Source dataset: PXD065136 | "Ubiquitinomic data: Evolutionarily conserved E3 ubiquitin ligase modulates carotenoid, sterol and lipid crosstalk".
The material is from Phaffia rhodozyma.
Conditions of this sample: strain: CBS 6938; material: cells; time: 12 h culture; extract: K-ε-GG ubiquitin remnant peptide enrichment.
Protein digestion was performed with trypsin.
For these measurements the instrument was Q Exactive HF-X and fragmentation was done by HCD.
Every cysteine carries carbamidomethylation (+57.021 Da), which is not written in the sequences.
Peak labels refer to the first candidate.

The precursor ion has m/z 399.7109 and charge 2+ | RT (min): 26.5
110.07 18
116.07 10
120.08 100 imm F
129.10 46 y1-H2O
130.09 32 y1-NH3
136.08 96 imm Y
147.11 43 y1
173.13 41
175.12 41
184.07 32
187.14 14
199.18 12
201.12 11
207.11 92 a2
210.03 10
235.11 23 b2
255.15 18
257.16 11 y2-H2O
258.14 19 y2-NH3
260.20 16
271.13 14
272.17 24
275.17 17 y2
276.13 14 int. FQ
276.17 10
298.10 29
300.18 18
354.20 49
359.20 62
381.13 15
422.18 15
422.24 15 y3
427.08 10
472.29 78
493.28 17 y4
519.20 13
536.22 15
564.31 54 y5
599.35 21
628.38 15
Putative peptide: AYAAFQK
Match confidence: firm, 99%
Elemental formula: C38H55N9O10 | Precursor mass error: +0.1 ppm | Share of listed intensity explained: 49% | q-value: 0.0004 | Protein: Phosphoribosylglycinamide formyltransferase (A0A0F7SH95) | Observed mass: 797.407 Da | Residues the ladder does not order: A1-Y2